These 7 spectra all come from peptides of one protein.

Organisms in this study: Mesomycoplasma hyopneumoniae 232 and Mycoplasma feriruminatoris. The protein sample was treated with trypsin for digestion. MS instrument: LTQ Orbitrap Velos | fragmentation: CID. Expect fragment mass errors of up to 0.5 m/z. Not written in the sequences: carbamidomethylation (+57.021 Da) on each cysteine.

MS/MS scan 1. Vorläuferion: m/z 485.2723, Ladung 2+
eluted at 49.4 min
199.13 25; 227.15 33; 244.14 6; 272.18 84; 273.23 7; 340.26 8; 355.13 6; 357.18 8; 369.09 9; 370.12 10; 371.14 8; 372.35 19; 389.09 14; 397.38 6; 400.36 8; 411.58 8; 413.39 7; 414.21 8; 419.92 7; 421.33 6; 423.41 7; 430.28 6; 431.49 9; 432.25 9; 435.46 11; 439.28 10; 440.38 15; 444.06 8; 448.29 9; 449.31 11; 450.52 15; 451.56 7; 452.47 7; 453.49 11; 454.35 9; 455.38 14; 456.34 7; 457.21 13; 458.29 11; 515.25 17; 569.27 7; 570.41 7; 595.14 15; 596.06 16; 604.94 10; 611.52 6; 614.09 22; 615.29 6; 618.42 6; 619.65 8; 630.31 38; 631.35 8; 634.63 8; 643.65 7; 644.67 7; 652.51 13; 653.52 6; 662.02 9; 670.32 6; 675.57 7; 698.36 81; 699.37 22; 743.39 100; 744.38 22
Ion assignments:
  199.13 a2
  227.15 b2
  272.18 y2
  340.26 b3
  372.35 y7²⁺
  455.38 b4
  458.29 y4
  515.25 y5
  630.31 y6
  631.35 y6 iso1
  698.36 b7
  699.37 b7 iso1
  743.39 y7
  744.38 y7 iso1
Peptide candidates:
  LIIDGADPR [high, 99%]

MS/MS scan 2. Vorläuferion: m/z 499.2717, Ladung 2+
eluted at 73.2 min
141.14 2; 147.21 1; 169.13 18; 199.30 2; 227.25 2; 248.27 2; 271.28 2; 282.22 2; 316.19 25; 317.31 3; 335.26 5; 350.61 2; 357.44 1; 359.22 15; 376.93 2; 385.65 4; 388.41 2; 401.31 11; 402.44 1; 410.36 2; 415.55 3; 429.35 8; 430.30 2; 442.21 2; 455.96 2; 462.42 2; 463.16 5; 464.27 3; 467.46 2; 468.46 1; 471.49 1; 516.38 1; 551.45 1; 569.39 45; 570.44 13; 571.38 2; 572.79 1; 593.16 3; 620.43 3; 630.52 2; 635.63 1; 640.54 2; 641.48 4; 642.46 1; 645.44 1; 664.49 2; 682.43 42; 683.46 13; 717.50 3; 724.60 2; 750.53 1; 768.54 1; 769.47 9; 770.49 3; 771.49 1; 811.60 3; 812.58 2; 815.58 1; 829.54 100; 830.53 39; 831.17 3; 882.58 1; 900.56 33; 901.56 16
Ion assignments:
  169.13 b2
  248.27 y2
  316.19 b3
  335.26 y3
  401.31 a4
  429.35 b4
  430.30 b4 iso1
  569.39 y5
  570.44 y5 iso1
  682.43 y6
  683.46 y6 iso1
  811.60 y7-H2O
  829.54 y7
  830.53 y7 iso1
  900.56 y8
  901.56 y8 iso1
Peptide candidates:
  PAFLSFSTK [high, 99%]

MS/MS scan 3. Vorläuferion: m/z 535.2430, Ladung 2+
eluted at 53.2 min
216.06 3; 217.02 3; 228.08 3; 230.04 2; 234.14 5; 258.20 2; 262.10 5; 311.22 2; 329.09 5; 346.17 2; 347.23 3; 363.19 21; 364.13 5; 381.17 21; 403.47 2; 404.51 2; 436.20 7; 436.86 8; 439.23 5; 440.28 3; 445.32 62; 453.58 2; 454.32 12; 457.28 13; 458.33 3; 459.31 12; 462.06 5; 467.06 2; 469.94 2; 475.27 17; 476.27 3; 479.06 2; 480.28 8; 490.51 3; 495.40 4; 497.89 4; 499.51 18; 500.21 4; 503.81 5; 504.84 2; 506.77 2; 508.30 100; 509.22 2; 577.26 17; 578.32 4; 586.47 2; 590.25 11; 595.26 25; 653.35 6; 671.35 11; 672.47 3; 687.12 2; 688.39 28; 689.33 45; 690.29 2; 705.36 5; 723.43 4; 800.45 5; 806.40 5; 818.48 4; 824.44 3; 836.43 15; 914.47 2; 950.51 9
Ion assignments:
  216.06 y2-H2O
  217.02 y2-NH3
  228.08 b3-H2O
  234.14 y2
  329.09 b4-H2O
  347.23 b4
  363.19 y3-H2O
  381.17 y3
  457.28 b5-H2O
  475.27 b5
  476.27 b5 iso1
  480.28 y4
  577.26 y5-H2O
  590.25 b6
  595.26 y5
  671.35 b7-H2O
  672.47 b7-H2O iso1
  689.33 b7
  690.29 b7 iso1
  705.36 y6-H2O
  723.43 y6
  806.40 y7-H2O
  818.48 b8-H2O
  824.44 y7
  836.43 b8
  950.51 b9
Peptide candidates:
  GSTTQDVFNT [high, 99%]

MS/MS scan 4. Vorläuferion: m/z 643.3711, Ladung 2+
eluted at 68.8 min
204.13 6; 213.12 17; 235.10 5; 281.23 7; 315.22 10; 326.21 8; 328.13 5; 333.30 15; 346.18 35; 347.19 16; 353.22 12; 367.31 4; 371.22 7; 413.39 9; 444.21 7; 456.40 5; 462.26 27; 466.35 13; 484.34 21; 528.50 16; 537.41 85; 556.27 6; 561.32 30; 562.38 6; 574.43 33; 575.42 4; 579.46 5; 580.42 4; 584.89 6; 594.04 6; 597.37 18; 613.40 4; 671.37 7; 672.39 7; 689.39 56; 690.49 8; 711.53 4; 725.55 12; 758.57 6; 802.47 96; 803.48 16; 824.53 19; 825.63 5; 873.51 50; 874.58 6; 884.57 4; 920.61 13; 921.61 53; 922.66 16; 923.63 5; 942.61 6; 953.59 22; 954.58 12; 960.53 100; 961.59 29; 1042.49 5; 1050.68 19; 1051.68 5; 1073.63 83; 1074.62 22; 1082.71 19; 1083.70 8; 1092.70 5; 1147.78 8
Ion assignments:
  204.13 y2
  213.12 b2
  315.22 y3-H2O
  326.21 b3
  333.30 y3
  413.39 b4
  444.21 y4-H2O
  456.40 a5
  462.26 y4
  466.35 b5-H2O
  484.34 b5
  528.50 y10-H2O²⁺
  537.41 y10²⁺
  561.32 y5
  562.38 y5 iso1
  579.46 b6-H2O
  584.89 y11-H2O²⁺
  594.04 y11²⁺
  597.37 b6
  671.37 y6-H2O
  672.39 y6-NH3
  689.39 y6
  690.49 y6 iso1
  725.55 b7
  802.47 y7
  803.48 y7 iso1
  824.53 b8
  825.63 b8 iso1
  873.51 y8
  874.58 y8 iso1
  942.61 y9-H2O
  953.59 b9
  954.58 b9 iso1
  960.53 y9
  961.59 y9 iso1
  1073.63 y10
  1074.62 y10 iso1
  1082.71 b10
  1083.70 b10 iso1
Peptide candidates:
  VLISALQVEEGK [high, 99%]

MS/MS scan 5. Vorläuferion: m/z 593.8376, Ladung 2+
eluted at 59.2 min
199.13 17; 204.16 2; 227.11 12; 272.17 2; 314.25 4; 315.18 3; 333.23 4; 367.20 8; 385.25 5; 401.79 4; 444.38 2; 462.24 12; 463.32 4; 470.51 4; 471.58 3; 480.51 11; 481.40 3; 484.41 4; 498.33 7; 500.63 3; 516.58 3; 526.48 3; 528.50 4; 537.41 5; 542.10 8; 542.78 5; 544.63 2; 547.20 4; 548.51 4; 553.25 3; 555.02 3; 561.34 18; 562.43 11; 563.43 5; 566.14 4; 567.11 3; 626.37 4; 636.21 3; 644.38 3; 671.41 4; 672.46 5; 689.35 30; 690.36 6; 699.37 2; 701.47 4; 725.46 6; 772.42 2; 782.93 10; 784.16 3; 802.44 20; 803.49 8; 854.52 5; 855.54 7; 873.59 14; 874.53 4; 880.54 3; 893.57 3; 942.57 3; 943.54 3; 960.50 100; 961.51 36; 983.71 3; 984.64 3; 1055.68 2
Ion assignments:
  199.13 a2
  204.16 y2
  227.11 b2
  314.25 b3
  333.23 y3
  367.20 b4-H2O
  385.25 b4
  462.24 y4
  463.32 y4 iso1
  498.33 b5
  561.34 y5
  626.37 b6
  671.41 y6-H2O
  689.35 y6
  690.36 y6 iso1
  725.46 b7
  802.44 y7
  803.49 y7 iso1
  854.52 b8
  855.54 y8-H2O
  873.59 y8
  874.53 y8 iso1
  942.57 y9-H2O
  960.50 y9
  961.51 y9 iso1
  1055.68 y10-H2O
Peptide candidates:
  LISALQVEEGK [high, 99%]

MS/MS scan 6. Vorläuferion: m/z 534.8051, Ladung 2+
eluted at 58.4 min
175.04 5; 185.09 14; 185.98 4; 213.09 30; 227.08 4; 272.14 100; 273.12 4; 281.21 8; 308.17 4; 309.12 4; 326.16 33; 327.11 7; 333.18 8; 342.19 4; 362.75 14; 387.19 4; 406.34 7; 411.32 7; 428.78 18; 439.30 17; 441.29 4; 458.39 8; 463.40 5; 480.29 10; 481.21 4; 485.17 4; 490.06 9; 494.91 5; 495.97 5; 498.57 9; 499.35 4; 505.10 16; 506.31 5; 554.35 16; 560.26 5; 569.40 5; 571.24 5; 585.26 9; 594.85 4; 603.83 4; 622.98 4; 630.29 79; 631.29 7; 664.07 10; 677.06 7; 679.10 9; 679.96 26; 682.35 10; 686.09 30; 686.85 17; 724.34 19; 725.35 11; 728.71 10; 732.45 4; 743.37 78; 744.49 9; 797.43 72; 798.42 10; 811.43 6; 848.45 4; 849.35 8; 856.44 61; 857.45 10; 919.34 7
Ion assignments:
  175.04 y1
  185.09 a2
  213.09 b2
  272.14 y2
  308.17 b3-H2O
  326.16 b3
  387.19 y3
  411.32 a4
  428.78 y8²⁺
  439.30 b4
  441.29 y4-NH3
  554.35 b5
  630.29 y6
  631.29 y6 iso1
  682.35 b7
  743.37 y7
  744.49 y7 iso1
  797.43 b8
  798.42 b8 iso1
  856.44 y8
  857.45 y8 iso1
Peptide candidates:
  VLIIDGADPR [high, 99%]

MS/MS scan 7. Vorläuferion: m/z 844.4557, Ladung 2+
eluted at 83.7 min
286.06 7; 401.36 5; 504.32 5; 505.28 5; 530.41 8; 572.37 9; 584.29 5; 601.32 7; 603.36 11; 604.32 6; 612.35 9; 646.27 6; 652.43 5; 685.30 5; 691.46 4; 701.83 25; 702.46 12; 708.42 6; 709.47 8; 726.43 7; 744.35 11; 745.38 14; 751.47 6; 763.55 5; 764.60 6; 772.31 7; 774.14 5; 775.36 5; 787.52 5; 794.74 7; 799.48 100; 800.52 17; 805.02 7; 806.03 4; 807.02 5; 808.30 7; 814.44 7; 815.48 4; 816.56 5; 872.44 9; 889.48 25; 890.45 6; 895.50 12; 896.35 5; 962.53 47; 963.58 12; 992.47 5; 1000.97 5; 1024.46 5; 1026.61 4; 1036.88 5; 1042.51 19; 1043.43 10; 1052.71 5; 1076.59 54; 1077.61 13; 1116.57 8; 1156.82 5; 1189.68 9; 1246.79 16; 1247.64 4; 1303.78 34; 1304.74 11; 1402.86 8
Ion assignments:
  286.06 b3
  401.36 y3
  530.41 y4
  601.32 y5
  612.35 b7
  652.43 y12²⁺
  701.83 y13²⁺
  702.46 y6
  708.42 b8-H2O
  709.47 b8-NH3
  726.43 b8
  751.47 y14²⁺
  799.48 y7
  800.52 y7 iso1
  872.44 b9-NH3
  889.48 b9
  890.45 b9 iso1
  962.53 y8
  963.58 y8 iso1
  1076.59 y9
  1077.61 y9 iso1
  1189.68 y10
  1246.79 y11
  1247.64 y11 iso1
  1303.78 y12
  1304.74 y12 iso1
  1402.86 y13
Peptide candidates:
  DAVVGGLNYPTAEILR [high, 99%]

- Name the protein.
  Phosphate acetyltransferase (pta, Q600E9, Mesomycoplasma hyopneumoniae).

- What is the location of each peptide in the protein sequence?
  VLIIDGADPR (23-32), LIIDGADPR (24-32), DAVVGGLNYPTAEILR (112-127), PAFLSFSTK (191-199), GSTTQDVFNT (296-305), VLISALQVEEGK (306-317), LISALQVEEGK (307-317).

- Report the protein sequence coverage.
  A total of 57 of 317 residues (18%).